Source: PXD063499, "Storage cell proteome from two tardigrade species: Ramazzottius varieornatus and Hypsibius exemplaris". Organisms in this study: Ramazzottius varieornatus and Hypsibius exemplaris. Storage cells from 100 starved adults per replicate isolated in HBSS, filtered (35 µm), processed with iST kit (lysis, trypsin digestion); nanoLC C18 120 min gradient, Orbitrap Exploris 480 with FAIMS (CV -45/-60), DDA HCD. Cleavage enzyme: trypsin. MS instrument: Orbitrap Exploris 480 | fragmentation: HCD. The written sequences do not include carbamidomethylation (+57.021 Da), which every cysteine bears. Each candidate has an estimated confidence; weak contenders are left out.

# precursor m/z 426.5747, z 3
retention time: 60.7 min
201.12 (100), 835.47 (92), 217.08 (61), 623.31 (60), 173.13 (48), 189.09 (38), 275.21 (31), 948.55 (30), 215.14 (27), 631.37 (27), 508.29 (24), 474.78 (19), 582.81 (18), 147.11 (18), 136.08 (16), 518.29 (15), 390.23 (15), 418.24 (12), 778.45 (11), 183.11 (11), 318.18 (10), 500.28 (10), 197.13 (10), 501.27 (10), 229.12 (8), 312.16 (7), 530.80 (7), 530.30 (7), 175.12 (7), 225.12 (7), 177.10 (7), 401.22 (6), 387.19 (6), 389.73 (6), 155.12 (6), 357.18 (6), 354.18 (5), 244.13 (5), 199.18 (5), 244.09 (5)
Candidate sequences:
1. LSEIGFLQDKK [confident]
Theoretical neutral mass: 1276.7027 Da
Error: -0.3 ppm
Backbone bonds with an ion: 10 of 10
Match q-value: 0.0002
Protein match: Translationally-controlled tumor protein homolog (RvY_02549-1, A0A1D1US52)
Position in protein: 74-84
Annotated peaks:
m/z 147.11: y1
m/z 275.21: y2
m/z 390.23: y3
m/z 518.29: y4
m/z 631.37: y5
m/z 778.45: y6
m/z 389.73: y6++
m/z 835.47: y7
m/z 418.24: y7++
m/z 948.55: y8
m/z 474.78: y8++
m/z 582.81: y10++
m/z 201.12: b2
m/z 500.28: y4-H2O
m/z 501.27: y4-NH3
m/z 530.30: y9-H2O++
m/z 183.11: b2-H2O
m/z 312.16: b3-H2O
m/z 173.13: a2
m/z 189.09: internal SE-CO
m/z 217.08: internal SE
m/z 244.09: internal QD
m/z 244.13: internal DK
m/z 318.18: internal IGF
m/z 357.18: internal LQD
m/z 387.19: internal SEIG
m/z 530.80: y9-H2O++ isotope